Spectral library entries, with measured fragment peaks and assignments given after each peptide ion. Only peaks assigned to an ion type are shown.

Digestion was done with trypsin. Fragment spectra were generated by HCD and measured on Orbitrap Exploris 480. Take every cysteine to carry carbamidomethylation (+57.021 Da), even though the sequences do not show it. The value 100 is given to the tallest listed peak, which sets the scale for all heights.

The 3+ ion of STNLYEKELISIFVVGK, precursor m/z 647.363
mz 120.081 intens 100.0 "Imm-F"
mz 129.102 intens 83.7 "y1-H2O"
mz 130.086 intens 14.9 "y1-NH3"
mz 136.076 intens 53.8 "Imm-Y"
mz 147.113 intens 31.5 "y1"
mz 161.092 intens 26.7 "a2"
mz 171.077 intens 12.9 "b2-H2O"
mz 186.123 intens 12.1 "y2-H2O"
mz 189.087 intens 25.3 "b2"
mz 204.134 intens 45.8 "y2"
mz 285.118 intens 11.6 "b3-H2O"
mz 303.133 intens 15.6 "b3"
mz 303.203 intens 46.3 "y3"
mz 348.192 intens 29.6 "int. SIF"
mz 402.272 intens 19.8 "y4"
mz 447.262 intens 16.1 "int. SIFV"
mz 549.341 intens 42.2 "y5"
mz 662.423 intens 14.7 "y6"
mz 749.456 intens 57.3 "y7"
mz 862.540 intens 24.8 "y8"
mz 1078.543 intens 23.2 "b9"
Chance of being right: 99%

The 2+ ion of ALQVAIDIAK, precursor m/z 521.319
mz 129.102 intens 8.3 "y1-H2O"
mz 130.086 intens 3.7 "y1-NH3"
mz 147.113 intens 12.6 "y1"
mz 157.134 intens 100.0 "a2"
mz 171.115 intens 5.0 "int. VA"
mz 185.129 intens 50.5 "b2"
mz 200.139 intens 11.6 "y2-H2O"
mz 201.124 intens 4.1 "y2-NH3"
mz 218.150 intens 16.2 "y2"
mz 228.134 intens 6.0 "int. QV"
mz 229.118 intens 5.4 "int. ID"
mz 242.151 intens 9.1 "int. LQ"
mz 299.173 intens 8.0 "int. QVA"
mz 300.155 intens 19.3 "int. AID"
mz 313.188 intens 13.9 "b3"
mz 331.235 intens 14.0 "y3"
mz 399.226 intens 12.9 "int. VAID"
mz 413.243 intens 6.1 "int. AIDI"
mz 420.253 intens 24.3 "y8-H2O++"
mz 446.260 intens 18.6 "y4"
mz 559.343 intens 14.8 "y5"
mz 630.382 intens 38.1 "y6"
mz 729.452 intens 33.3 "y7"
mz 840.480 intens 13.9 "y8-NH3"
mz 857.507 intens 21.7 "y8"
Chance of being right: 99%